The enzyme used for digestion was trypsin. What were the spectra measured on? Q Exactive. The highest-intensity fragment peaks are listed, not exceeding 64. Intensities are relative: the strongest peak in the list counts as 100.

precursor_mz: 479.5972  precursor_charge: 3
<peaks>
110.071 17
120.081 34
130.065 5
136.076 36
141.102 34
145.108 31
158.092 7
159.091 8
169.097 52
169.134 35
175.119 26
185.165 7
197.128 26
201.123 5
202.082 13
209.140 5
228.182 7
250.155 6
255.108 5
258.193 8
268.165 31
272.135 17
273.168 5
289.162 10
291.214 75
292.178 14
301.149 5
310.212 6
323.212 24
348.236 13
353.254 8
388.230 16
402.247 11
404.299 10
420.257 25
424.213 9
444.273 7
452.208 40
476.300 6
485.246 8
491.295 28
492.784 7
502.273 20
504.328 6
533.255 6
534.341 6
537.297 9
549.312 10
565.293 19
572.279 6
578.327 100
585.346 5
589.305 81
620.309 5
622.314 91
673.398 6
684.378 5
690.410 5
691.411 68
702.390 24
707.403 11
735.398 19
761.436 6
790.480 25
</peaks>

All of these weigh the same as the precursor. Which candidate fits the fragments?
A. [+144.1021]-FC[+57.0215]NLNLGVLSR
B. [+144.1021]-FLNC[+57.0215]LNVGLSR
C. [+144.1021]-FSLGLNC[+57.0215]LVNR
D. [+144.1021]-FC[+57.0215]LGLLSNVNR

D, sequence [+144.1021]-FC[+57.0215]LGLLSNVNR.

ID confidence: near certain
Assignments: 622.314 [b4] | 589.305 [y5] | 452.208 [b2] | 120.081 [imm. F] | 145.108 [intact tag] | 175.119 [y1] | 702.390 [y6] | 502.273 [y4] | 565.293 [b3] | 735.398 [b5] | 272.135 [y2-NH3] | 388.230 [y3] | 292.178 [b1] | 707.403 [a5] | 289.162 [y2] | 424.213 [a2] | 537.297 [a3] | 485.246 [y4-NH3] | 158.092 [y1-NH3] | 572.279 [y5-NH3] | 684.378 [y6-H2O] | 301.149 [internal SNV]